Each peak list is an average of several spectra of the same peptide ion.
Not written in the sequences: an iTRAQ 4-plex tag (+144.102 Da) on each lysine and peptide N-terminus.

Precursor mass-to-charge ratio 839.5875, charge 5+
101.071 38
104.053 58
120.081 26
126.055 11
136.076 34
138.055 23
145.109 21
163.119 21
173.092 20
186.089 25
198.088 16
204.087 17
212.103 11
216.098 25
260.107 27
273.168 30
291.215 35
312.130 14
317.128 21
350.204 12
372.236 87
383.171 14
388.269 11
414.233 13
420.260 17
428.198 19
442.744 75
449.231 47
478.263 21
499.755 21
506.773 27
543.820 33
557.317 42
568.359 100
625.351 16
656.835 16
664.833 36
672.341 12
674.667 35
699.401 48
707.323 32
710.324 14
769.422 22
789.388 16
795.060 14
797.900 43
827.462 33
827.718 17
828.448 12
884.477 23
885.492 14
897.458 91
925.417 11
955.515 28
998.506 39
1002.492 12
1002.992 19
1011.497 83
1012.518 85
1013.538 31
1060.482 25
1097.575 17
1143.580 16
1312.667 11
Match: QVPVMQGAGMQGASMQGGSQPGGFS(+79.97)PGQSQVTPQDHEK
Reliability: 95%
Explained intensity: 63%
Source protein: Cleavage stimulation factor subunit 2 (Cstf2, Q8BIQ5)
Protein's organism: Mus musculus
Peak labels:
* 101.071 = Imm-Q
* 104.053 = Imm-M
* 120.081 = Imm-F
* 145.109 = tag ion
* 186.089 = QG internal
* 198.088 = SQ-H2O internal
* 212.103 = PGG internal
* 216.098 = SQ internal
* 260.107 = MQ internal
* 273.168 = b1
* 291.215 = y1
* 317.128 = MQG internal
* 372.236 = b2
* 420.260 = y2
* 449.231 = y6(2+)
* 499.755 = y7(2+)
* 557.317 = y3
* 568.359 = b4
* 656.835 = y10(2+)
* 672.341 = y4
* 699.401 = b5
* 707.323 = y18(3+)
* 789.388 = y13-NH3(2+)
* 797.900 = y13(2+)
* 827.462 = b6
* 884.477 = b7
* 885.492 = b7 13C
* 897.458 = y6
* 955.515 = b8
* 998.506 = y7
* 1011.497 = y18-H3PO4(2+)
* 1060.482 = y18(2+)
* 1097.575 = y8
* 1143.580 = b10
* 1312.667 = y10

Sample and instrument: Species sampled: Mus musculus. These are HCD spectra.